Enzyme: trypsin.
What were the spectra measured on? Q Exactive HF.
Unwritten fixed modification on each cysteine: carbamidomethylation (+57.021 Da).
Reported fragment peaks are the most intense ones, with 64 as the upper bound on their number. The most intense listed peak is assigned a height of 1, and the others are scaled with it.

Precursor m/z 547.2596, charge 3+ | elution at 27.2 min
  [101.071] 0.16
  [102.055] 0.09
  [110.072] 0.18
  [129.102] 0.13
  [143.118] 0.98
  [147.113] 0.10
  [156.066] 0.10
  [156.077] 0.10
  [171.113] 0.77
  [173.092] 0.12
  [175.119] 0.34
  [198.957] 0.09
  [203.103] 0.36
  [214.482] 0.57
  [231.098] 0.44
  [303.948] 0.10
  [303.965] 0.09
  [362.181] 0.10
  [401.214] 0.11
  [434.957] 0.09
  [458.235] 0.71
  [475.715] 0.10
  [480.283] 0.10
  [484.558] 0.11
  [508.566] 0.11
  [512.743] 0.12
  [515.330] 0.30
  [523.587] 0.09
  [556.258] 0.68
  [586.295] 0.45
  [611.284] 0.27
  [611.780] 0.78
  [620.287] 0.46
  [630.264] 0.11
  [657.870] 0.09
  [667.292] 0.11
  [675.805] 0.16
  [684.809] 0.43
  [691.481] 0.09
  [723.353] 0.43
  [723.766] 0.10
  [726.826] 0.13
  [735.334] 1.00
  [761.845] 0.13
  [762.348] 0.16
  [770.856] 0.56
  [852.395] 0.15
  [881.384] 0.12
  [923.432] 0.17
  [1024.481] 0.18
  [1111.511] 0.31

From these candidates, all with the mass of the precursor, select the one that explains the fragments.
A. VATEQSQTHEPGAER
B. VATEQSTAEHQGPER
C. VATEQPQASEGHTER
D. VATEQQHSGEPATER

B fits best.

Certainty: secure
Labelled peaks: 735.334 -> y13²⁺, 143.118 -> a2, 171.113 -> b2, 458.235 -> y4, 556.258 -> y10²⁺, 770.856 -> y14²⁺, 620.287 -> b12²⁺, 586.295 -> y5, 231.098 -> int(TE), 723.353 -> y6, 684.809 -> y12²⁺, 203.103 -> int(TE-CO), 175.119 -> y1, 1111.511 -> y10, 611.284 -> b12-H2O²⁺, 1024.481 -> y9, 110.072 -> imm. H, 923.432 -> y8, 675.805 -> y12-H2O²⁺, 762.348 -> y14-H2O²⁺ isotope, 101.071 -> imm. Q, 852.395 -> y7, 761.845 -> y14-H2O²⁺, 726.826 -> y13-NH3²⁺, 173.092 -> int(AT), 512.743 -> y9²⁺, 401.214 -> y3, 362.181 -> y6²⁺, 102.055 -> imm. E